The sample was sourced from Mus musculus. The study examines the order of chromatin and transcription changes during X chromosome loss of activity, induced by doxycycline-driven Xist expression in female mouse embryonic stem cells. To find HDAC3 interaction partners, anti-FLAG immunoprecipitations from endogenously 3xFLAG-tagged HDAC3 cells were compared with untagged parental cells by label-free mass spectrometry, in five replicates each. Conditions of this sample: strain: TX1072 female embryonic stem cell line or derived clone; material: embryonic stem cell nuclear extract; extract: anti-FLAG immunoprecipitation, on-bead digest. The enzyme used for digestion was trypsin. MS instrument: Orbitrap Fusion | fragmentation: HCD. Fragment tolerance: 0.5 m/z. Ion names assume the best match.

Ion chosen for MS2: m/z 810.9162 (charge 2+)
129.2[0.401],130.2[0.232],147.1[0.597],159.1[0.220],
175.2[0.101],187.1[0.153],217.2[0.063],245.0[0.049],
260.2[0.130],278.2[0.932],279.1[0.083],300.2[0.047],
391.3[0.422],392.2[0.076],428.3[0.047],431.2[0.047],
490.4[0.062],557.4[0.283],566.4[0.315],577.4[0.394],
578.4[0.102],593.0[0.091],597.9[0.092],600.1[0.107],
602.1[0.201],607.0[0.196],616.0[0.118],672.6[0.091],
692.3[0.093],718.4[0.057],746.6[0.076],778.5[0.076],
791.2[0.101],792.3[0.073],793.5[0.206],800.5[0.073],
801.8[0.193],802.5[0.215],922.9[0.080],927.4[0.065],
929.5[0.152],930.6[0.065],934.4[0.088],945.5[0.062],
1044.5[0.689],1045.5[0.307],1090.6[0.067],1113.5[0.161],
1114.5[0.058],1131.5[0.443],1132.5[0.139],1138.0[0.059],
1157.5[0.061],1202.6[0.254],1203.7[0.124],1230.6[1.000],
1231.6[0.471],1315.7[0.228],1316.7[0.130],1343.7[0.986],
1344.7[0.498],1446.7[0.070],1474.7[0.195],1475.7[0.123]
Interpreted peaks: 1230.6 = b11, 1343.7 = b12, 278.2 = y2, 1044.5 = b9, 147.1 = y1, 1344.7 = b12 M+1, 1231.6 = b11 M+1, 1131.5 = b10, 391.3 = y3, 129.2 = y1-H2O, 577.4 = y5, 566.4 = b10++, 1045.5 = b9 M+1, 1202.6 = y10-NH3 or a11, 1315.7 = a12, 159.1 = a2, 1474.7 = b13, 801.8 = precursor-H2O++, 1113.5 = b10-H2O, 187.1 = b2, 929.5 = b8, 1132.5 = b10 M+1, 260.2 = y2-H2O, 1475.7 = b13 M+1, 616.0 = b11++, 578.4 = y5 M+1, 692.3 = y6, 672.6 = b12++, 934.4 = y8, 392.2 = y3 M+1, 800.5 = b7, 1446.7 = a13, 1090.6 = y9, 930.6 = b8 M+1, 490.4 = y4
Top candidate: SVSQERLEDSVLMK
Match confidence: 99%
Calculated mass: 1619.8189 Da | Error: -0.6 ppm | Matched intensity: 77% | Bond coverage: 10 of 13 | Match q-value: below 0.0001 | Protein's organism: Mus musculus | Observed mass: 1619.818 Da